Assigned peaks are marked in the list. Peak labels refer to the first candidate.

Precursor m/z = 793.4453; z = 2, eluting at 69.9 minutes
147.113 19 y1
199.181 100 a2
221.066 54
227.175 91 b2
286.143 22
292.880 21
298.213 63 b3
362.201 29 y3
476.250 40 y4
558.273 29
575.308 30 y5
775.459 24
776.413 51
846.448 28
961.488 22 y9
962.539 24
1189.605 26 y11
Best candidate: LIAVDIDGTLVNSQK (0.99)
Mods: none; Error: +2.4 ppm; Share of listed intensity explained: 62%; Cleavages seen: 8 of 14; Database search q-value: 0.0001; Protein: Cof family protein (SPD_1146, A0A0H2ZR06); Protein positions: 5-19; Measured neutral mass: 1584.876 Da; Residues the ladder does not order: D5-I6, D7-L10, S13-Q14

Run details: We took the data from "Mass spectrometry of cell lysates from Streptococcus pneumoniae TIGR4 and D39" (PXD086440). Species in the dataset: Streptococcus pneumoniae TIGR4 and Streptococcus pneumoniae D39. enzyme=trypsin. Spectra from Q Exactive HF.